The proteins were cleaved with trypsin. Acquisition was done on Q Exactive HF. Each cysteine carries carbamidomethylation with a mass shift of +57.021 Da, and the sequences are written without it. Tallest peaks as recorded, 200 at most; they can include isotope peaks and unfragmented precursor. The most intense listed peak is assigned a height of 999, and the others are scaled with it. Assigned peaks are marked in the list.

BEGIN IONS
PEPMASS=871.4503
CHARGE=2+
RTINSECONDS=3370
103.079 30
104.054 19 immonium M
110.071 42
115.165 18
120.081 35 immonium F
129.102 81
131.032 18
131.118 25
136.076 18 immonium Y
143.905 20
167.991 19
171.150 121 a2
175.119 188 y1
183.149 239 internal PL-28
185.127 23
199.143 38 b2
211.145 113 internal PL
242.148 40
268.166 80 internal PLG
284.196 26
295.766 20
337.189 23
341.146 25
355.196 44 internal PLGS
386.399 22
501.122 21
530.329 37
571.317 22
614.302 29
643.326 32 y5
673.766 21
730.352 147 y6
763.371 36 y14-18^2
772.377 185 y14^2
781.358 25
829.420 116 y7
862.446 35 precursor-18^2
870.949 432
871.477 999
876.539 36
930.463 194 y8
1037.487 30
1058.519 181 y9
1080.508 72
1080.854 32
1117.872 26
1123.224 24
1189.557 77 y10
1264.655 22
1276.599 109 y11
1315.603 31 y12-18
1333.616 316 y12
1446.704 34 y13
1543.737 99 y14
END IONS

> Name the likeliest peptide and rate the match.
VVPLGSMQTVSGYTFR (confidence 0.99)

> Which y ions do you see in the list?
y1, y5, y6, y7, y8, y9, y10, y11, y12, y13 and y14.

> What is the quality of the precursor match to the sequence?
Since the calculated m/z is 871.4507, the error works out to -0.5 ppm.

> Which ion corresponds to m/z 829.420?
m/z 829.420 is labelled y7, which refers to the last 7 residues (VSGYTFR), charge 1+.

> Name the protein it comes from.
O-phosphoseryl-tRNA(Sec) selenium transferase (SEPSECS, Q9HD40), residues 405 to 420.